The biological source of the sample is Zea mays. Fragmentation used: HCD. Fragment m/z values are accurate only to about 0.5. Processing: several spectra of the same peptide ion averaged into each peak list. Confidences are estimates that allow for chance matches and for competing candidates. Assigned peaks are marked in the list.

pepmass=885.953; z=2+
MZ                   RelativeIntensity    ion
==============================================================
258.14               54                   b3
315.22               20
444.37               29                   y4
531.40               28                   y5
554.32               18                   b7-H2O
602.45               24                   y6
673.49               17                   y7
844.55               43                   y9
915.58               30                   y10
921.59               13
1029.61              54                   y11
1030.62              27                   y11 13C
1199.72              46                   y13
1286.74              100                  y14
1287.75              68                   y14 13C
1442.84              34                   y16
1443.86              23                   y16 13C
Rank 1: N(deam)AAAGVSGLNAGNAASIPSK
Conf.: 0.98
Alternatives: none found
Modifications: deamidation on N1
Molecular formula: C73H123N23O28
Calculated monoisotopic mass: 1769.8908 Da
Matched intensity: 95%
Bonds covered: 11 of 19
Taxon: Zea mays
Order not shown by the fragments: N1-A3, G5-V6, G8-L9, G12-N13, I17-K20